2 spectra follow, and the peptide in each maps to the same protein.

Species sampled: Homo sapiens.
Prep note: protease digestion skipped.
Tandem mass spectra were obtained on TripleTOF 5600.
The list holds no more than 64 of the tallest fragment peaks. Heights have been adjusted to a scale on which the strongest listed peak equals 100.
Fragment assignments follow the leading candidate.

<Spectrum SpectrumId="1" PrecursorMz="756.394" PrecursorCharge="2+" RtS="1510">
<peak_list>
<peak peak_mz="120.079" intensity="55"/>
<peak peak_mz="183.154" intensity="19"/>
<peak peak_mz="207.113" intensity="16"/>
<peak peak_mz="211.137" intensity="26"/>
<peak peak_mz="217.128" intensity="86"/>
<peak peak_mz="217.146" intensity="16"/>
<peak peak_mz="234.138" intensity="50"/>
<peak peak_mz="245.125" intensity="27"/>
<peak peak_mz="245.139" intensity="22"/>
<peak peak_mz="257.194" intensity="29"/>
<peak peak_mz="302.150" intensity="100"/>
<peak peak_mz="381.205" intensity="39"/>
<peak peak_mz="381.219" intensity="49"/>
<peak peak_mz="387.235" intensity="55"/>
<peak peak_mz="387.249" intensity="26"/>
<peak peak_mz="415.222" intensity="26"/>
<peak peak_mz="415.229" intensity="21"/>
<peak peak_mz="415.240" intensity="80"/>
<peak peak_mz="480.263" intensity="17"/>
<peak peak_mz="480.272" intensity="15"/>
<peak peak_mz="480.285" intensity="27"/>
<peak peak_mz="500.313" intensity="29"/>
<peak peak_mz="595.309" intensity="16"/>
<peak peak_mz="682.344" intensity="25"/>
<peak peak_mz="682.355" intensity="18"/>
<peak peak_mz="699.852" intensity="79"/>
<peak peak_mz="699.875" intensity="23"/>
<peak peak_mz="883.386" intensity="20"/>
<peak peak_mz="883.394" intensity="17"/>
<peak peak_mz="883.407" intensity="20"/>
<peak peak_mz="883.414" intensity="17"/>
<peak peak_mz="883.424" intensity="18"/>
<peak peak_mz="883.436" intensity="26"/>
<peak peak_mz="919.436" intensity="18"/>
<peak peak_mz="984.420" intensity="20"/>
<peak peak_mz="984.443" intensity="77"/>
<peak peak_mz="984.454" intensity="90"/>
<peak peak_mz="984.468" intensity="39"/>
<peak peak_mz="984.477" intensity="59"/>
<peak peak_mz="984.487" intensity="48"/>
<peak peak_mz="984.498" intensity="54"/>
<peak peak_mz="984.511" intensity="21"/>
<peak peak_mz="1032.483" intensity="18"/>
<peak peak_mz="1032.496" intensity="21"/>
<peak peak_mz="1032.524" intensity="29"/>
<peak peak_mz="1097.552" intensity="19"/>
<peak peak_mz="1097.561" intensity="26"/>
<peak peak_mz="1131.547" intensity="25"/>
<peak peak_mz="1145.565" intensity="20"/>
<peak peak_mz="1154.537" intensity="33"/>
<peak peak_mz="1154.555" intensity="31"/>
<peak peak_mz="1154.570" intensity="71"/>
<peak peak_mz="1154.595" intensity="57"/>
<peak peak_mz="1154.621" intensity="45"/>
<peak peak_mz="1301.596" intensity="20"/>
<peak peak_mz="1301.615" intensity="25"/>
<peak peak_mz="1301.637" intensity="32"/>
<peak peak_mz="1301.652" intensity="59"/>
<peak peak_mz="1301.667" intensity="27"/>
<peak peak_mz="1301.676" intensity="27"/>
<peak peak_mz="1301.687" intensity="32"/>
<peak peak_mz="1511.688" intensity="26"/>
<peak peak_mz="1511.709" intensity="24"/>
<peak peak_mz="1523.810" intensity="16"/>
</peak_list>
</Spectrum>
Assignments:
120.079	immonium F
183.154	a2
234.138	y2
302.150	int(PFG)
381.219	y3
387.235	a4
415.229	b4
480.285	y4
595.309	y5
682.344	y6
699.852	y13++
883.414	y8
984.468	y9
1032.496	b10
1097.552	y10
1131.547	b11
1154.570	y11
1301.637	y12
Sequence: IPFGITSNSDVFSK
Posterior probability: 0.99

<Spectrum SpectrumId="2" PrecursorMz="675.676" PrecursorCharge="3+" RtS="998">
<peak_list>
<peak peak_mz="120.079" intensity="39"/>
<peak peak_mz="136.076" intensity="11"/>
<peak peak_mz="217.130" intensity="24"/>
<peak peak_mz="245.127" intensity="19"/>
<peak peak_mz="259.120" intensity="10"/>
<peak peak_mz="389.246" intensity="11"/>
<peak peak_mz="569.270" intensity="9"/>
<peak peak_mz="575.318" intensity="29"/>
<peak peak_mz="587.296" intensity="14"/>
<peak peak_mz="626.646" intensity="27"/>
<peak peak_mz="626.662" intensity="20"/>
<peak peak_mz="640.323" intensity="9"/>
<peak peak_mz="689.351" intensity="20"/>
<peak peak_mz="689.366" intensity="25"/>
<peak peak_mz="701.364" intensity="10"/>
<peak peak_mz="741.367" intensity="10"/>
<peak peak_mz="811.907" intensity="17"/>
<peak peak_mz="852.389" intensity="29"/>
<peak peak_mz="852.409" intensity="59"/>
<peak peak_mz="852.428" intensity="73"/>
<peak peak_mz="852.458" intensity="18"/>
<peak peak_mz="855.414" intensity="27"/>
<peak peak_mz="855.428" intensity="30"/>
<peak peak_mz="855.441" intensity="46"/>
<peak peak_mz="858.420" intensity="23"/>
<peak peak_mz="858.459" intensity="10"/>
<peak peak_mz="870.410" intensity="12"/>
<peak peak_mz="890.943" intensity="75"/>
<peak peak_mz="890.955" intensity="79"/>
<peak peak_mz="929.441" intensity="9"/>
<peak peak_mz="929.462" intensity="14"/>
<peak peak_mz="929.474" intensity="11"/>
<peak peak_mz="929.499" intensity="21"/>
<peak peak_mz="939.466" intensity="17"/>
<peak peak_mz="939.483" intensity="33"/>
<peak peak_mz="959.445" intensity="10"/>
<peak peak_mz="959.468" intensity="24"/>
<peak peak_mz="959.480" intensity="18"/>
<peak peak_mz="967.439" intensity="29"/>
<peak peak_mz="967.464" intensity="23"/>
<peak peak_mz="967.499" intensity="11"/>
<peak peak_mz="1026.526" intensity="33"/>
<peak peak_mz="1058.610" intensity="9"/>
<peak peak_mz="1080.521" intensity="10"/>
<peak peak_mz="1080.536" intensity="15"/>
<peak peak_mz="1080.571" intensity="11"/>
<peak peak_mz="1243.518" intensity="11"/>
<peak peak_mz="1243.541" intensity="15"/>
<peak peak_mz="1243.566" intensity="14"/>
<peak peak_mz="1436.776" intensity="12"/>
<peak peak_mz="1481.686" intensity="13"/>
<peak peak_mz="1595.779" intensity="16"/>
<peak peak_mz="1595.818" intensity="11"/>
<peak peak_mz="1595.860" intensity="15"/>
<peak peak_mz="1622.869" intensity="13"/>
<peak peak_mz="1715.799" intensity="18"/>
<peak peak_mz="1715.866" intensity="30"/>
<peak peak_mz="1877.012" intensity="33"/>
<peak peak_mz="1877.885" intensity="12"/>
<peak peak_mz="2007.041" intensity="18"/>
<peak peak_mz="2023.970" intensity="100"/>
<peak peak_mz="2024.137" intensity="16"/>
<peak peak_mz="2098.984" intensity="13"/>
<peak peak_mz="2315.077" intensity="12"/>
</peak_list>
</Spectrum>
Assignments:
120.079	immonium F
136.076	immonium Y
217.130	a2
245.127	b2
389.246	y3
575.318	y5
587.296	b11++
626.646	y17+++
689.351	y6
811.907	y14++
852.428	y7
855.428	y15++
890.943	y16++
939.466	y17++
967.439	y8
1080.536	y9
1436.776	y12
1877.885	y17
Sequence: FPASADRTVIDYNGERTL
Posterior probability: 0.99

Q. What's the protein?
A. Protein disulfide-isomerase (P4HB, P07237).

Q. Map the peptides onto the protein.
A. IPFGITSNSDVFSK (182-195), FPASADRTVIDYNGERTL (446-463).

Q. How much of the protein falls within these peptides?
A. Covered: 32 of 508 residues = 6%.